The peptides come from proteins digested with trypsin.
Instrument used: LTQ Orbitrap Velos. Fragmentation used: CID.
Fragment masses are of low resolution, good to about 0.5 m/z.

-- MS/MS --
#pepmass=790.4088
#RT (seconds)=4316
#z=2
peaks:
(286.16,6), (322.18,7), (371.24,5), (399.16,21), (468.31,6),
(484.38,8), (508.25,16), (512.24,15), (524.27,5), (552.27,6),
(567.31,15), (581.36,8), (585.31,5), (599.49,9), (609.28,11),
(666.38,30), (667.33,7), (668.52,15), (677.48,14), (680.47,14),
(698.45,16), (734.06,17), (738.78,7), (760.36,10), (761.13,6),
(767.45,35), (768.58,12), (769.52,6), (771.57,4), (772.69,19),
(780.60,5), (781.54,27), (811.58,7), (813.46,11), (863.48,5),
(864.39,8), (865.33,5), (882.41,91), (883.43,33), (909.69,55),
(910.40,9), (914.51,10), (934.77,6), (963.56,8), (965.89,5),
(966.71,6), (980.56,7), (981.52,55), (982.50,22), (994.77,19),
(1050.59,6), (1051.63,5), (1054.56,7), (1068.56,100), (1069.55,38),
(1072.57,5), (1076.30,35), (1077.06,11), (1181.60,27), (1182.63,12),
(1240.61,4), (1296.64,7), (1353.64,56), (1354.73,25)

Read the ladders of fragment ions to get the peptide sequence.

Precursor (2+) at m/z 790.4088: neutral mass 1578.803 Da.

Reading the y ions from the C-terminus, with water plus a proton (19.018) as the start:
y2 322.18: +303.16 = a gap that fits F + R, or M(+15.99) + R (order open)
y3 508.25: +186.07 = W
y4 609.28: +101.03 = T
y5 666.38: +57.10 = G
y6 767.45: +101.07 = T
y7 882.41: +114.96 = D
y8 981.52: +99.11 = V
y9 1068.56: +87.04 = S
y10 1181.60: +113.04 = L/I
y11 1296.64: +115.04 = D
y12 1353.64: +57.00 = G
From the last y ion up to MH+: 226.17 = a gap that fits E + P, or L/I + L/I (order open)

Reading from the N-terminal end, the b series starts at a proton (1.007):
b 399.16: +398.15 = a stretch of undetermined residues
b 512.24: +113.08 = L/I
b 599.49: +87.25 = S
b 698.45: +98.96 = V
b 813.46: +115.01 = D
b 914.51: +101.05 = T
b 1072.57: +158.06 = a gap that fits A + S, or G + T (order open)
From the last b ion up to MH+ less water: 489.23 = a stretch of undetermined residues

Result: <gap 226.17>GDLSVDTGTW<gap 303.16>, incomplete where a mass is shown. Mass does not tell L from I, so L stands for either.

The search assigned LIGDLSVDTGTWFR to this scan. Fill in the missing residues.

226.17: LI, 226.168 by calculation
303.16: FR, 303.170 by calculation
The peptide's calculated mass is 1578.804 Da.

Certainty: secure
Labelled peaks: {"322.18": "y2", "371.24": "a4", "399.16": "b4", "484.38": "a5", "508.25": "y3", "512.24": "b5", "581.36": "b6-H2O", "599.49": "b6", "609.28": "y4", "666.38": "y5", "667.33": "y5 13C", "668.52": "y12-H2O(2+)", "677.48": "y12(2+)", "680.47": "b7-H2O", "698.45": "b7", "734.06": "y13(2+)", "767.45": "y6", "768.58": "y6 13C", "781.54": "parent-H2O(2+)", "813.46": "b8", "864.39": "y7-H2O", "882.41": "y7", "883.43": "y7 13C", "914.51": "b9", "963.56": "y8-H2O", "981.52": "y8", "982.50": "y8 13C", "1050.59": "y9-H2O", "1051.63": "y9-H2O 13C", "1054.56": "b11-H2O", "1068.56": "y9", "1069.55": "y9 13C", "1072.57": "b11", "1181.60": "y10", "1182.63": "y10 13C", "1240.61": "b12-H2O", "1296.64": "y11", "1353.64": "y12", "1354.73": "y12 13C"}